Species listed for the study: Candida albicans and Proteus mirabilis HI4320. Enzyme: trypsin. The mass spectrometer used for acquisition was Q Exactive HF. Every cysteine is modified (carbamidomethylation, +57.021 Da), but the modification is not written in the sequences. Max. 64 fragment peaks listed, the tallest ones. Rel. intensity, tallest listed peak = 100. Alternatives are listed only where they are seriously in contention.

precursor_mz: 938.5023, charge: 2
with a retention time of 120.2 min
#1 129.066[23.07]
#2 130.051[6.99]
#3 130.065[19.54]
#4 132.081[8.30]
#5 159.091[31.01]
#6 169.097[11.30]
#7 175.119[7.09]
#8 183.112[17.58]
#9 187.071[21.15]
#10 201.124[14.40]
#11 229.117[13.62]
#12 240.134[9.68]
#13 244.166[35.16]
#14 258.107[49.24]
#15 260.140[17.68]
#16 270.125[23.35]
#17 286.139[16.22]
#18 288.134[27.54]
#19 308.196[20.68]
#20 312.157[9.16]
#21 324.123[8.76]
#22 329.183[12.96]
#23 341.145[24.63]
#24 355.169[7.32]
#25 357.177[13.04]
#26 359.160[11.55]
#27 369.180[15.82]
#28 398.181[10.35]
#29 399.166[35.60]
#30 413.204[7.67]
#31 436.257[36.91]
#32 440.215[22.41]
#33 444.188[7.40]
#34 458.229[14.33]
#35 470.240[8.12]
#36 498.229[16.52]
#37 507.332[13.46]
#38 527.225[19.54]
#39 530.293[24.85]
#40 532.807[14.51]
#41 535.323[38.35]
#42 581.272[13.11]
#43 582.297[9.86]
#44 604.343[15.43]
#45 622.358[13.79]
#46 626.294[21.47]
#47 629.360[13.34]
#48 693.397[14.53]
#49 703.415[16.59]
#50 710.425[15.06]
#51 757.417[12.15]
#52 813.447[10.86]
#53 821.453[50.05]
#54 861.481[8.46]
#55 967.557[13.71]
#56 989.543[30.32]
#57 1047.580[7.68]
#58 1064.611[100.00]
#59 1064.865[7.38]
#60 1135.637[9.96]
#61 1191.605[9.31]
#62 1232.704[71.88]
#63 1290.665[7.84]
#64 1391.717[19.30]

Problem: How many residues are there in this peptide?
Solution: Peptide length = 18 residues.

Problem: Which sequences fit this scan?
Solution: AGEVTWPAPPIQVSAQPK, probability 99%

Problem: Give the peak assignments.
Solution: y2 244.17, y5 530.29, y6 629.36, y7 757.42, y9 967.56, y10 1064.61, y10++ 532.81, y11 1135.64, y12 1232.70, b2 129.07, b3 258.11, b4 357.18, b5 458.23, y10-NH3 1047.58, b5-H2O 440.22, b6-H2O 626.29, a4 329.18, int. GEV 286.14, int. PPI 308.20, int. PPIQ 436.26, int. PPIQV 535.32, int. PAPPIQ 604.34, int. PPIQVS 622.36, immonium W 159.09
Further peaks fit a co-eluting peptide: SSAQITVNYTPEELIGR (2+), giving y1 175.12, y7 813.45, y10 1191.61, y11 1290.67, y12 1391.72